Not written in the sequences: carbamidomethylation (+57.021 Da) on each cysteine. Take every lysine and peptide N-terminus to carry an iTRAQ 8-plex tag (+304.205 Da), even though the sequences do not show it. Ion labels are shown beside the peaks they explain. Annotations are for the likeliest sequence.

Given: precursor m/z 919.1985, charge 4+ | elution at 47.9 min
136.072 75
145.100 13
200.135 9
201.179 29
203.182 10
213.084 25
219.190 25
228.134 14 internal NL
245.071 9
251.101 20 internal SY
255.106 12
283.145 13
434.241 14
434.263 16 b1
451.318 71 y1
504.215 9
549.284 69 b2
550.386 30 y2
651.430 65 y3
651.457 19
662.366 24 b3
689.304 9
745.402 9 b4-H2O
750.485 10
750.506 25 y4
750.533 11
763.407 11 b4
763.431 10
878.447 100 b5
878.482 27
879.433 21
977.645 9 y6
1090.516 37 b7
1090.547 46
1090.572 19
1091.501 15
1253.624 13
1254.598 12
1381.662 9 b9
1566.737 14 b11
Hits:
- EDITDPDYQNASYVFYDENLNLVTVK [99%]
Modifications: only the fixed ones
Molecular formula: C151[13C]14H249N37[15N]2O55
Theoretical neutral mass: 3672.8297 Da
Intensity explained: 53%
Cleavages seen: 13 of 25
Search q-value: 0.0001

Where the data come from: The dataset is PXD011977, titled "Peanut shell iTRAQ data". Sampled organism(s): Arachis hypogaea. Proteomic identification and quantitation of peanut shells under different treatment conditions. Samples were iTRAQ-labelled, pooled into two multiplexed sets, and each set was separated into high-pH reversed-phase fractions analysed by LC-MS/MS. Sample details: run type: fraction series; material: shell; extract: high-pH reversed-phase peptide fraction; itraq channels: mixed treatment conditions. Protein digestion was performed with trypsin. Spectra were acquired on TripleTOF 5600.